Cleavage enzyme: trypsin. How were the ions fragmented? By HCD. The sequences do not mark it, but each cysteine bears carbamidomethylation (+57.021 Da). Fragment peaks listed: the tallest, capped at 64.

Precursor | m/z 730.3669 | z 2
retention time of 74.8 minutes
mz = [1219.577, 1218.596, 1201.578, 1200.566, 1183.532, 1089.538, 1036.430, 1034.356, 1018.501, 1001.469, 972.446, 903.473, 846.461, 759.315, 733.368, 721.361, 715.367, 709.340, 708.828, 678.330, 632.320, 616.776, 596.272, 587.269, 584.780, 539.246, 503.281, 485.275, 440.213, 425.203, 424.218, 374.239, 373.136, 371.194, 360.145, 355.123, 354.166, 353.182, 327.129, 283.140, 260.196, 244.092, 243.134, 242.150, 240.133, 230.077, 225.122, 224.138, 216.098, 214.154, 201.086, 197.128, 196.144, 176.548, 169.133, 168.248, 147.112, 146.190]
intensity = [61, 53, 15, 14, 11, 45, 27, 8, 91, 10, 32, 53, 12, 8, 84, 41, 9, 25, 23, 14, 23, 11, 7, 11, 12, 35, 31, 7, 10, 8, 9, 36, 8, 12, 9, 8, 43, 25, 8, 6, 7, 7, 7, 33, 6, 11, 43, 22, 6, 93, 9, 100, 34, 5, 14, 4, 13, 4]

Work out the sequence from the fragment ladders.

The precursor at m/z 730.3669 with charge 2+ has a neutral mass of 1458.719 Da.

The y ions, taken from the C-terminus, build up from water plus a proton (19.018):
y1 147.112: +128.094 = K
y2 260.196: +113.084 = L/I
y3 374.239: +114.043 = N
y4 503.281: +129.042 = E
y5 632.320: +129.039 = E
y6 733.368: +101.048 = T
y7 846.461: +113.093 = L/I
y8 903.473: +57.012 = G
y9 1018.501: +115.028 = perhaps D
y10 1089.538: +71.037 = A
y11 1218.596: +129.058 = E
How far from the last y ion to MH+? 241.13 = perhaps L/I + Q (order unknown)

b series from the N-terminal end, starting value H+ (1.007):
b2 242.150: +241.143 = perhaps L/I + Q (order unknown)
b3 371.194: +129.044 = E

Combined: [241.143]EA[115.028]GLTEENLK. These steps give only the mass of each gap. Mass does not tell L from I, so L stands for either.

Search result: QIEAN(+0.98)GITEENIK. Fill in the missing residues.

QI weighs 241.143, for the gap of 241.143.
N(+0.98) weighs 115.027, for the gap of 115.028.
The whole peptide comes to 1458.720 Da, against 1458.719 measured.

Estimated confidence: near certain
Peak assignments:
m/z 147.112: y1
m/z 260.196: y2
m/z 374.239: y3
m/z 503.281: y4
m/z 632.320: y5
m/z 733.368: y6
m/z 846.461: y7
m/z 903.473: y8
m/z 1018.501: y9
m/z 1089.538: y10
m/z 1218.596: y11
m/z 242.150: b2
m/z 371.194: b3
m/z 485.275: y4-H2O
m/z 715.367: y6-H2O
m/z 1001.469: y9-NH3
m/z 1200.566: y11-H2O
m/z 224.138: b2-H2O
m/z 225.122: b2-NH3
m/z 353.182: b3-H2O
m/z 354.166: b3-NH3
m/z 424.218: b4-H2O
m/z 425.203: b4-NH3
m/z 539.246: b5-H2O
m/z 596.272: b6-H2O
m/z 709.340: b7-H2O
m/z 214.154: a2
m/z 721.361: precursor-H2O++
m/z 201.086: int EA
m/z 216.098: int EN-CO
m/z 243.134: int IE
m/z 244.092: int EN
m/z 355.123: int EEN-H2O
m/z 373.136: int EEN
m/z 1201.578: y11-H2O iso1